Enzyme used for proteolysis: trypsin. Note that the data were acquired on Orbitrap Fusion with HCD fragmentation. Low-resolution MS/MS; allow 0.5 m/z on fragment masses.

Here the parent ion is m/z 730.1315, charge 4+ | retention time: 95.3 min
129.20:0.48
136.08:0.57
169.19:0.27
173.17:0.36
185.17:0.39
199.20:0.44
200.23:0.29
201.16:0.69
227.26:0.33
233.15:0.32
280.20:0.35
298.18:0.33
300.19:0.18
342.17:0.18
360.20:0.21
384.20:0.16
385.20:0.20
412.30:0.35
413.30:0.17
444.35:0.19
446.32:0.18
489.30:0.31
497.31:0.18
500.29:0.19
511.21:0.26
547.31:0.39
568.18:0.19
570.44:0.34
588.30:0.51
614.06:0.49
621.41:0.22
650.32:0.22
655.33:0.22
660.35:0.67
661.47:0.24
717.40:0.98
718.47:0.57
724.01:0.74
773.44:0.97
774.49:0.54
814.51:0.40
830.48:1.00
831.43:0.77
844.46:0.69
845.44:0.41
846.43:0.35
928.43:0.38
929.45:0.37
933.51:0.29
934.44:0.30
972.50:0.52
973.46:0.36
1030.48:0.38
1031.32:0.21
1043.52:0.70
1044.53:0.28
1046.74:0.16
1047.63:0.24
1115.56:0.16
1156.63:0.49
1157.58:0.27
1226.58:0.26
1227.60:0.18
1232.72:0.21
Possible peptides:
- EVASKAN[Deamidated]DAAGDGTTTATVLAQAIITEGLK, tentative
- EVASKANDAAGDGTTTATVLAQ[Deamidated]AIITEGLK, doubtful
Measured neutral mass: 2916.497 Da
What each peak is under the best match:
m/z 201.16: a_2
m/z 300.19: b_3 or y_3-NH3
m/z 444.35: b_9²⁺
m/z 446.32: y_4
m/z 497.31: b_5-H2O
m/z 547.31: y_5
m/z 568.18: b_6-H2O
m/z 660.35: y_6
m/z 661.47: y_6 13C
m/z 773.44: y_7
m/z 774.49: y_7 13C
m/z 844.46: y_8
m/z 845.44: y_8 13C
m/z 972.50: y_9
m/z 1043.52: y_10
m/z 1044.53: y_10 13C
m/z 1156.63: y_11
m/z 1157.58: y_11 13C